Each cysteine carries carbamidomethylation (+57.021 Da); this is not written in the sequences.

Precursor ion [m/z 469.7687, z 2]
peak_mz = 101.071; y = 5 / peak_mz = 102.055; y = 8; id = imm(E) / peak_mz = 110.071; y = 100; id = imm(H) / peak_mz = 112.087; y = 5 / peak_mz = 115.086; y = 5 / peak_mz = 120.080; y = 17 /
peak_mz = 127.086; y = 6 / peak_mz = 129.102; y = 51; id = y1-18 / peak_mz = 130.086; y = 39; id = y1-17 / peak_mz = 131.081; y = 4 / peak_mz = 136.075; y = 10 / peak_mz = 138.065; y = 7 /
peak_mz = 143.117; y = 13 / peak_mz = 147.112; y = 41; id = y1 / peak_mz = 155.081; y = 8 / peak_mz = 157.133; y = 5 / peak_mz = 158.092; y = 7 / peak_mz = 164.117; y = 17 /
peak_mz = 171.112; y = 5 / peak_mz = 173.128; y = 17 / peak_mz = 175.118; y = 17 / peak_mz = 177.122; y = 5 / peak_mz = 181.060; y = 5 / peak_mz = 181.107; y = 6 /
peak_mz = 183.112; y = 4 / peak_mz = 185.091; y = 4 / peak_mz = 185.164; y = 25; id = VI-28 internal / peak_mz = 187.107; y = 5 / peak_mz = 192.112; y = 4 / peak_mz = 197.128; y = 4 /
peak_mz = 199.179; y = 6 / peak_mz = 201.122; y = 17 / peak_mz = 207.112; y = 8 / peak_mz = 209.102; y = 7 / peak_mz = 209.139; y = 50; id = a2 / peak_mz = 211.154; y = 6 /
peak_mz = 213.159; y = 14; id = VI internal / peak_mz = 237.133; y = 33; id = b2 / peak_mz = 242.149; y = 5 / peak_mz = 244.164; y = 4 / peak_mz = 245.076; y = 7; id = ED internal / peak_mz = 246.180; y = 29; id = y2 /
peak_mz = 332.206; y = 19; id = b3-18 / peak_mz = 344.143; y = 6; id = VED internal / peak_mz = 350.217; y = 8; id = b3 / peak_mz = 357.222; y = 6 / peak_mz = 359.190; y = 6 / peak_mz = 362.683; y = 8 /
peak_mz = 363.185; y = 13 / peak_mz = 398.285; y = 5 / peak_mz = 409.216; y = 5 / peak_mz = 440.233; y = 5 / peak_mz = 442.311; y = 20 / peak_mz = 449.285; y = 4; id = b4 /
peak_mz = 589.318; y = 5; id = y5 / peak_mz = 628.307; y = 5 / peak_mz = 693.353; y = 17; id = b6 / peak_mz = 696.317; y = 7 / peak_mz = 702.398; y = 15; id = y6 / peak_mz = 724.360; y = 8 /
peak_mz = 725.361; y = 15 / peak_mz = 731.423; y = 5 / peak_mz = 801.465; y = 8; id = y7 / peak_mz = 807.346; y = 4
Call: HVIVEDVK (0.99)
Mods: none
Intensity explained: 58%
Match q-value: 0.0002
Protein: BMA-NPP-16 (bma-npp-16, A0A0K0JQ02)
Protein positions: 427-434
Taxon: Brugia malayi
Stretches of unproven order: E5-D6

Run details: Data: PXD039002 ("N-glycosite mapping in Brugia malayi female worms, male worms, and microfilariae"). The material is from Brugia malayi. Experimental condition: material: microfilariae; time: microfilariae; treatment: PNGase F deglycosylation in 18O water; extract: total tryptic peptides (no enrichment). Proteolysis was carried out with trypsin. MS instrument: Q Exactive | fragmentation: HCD.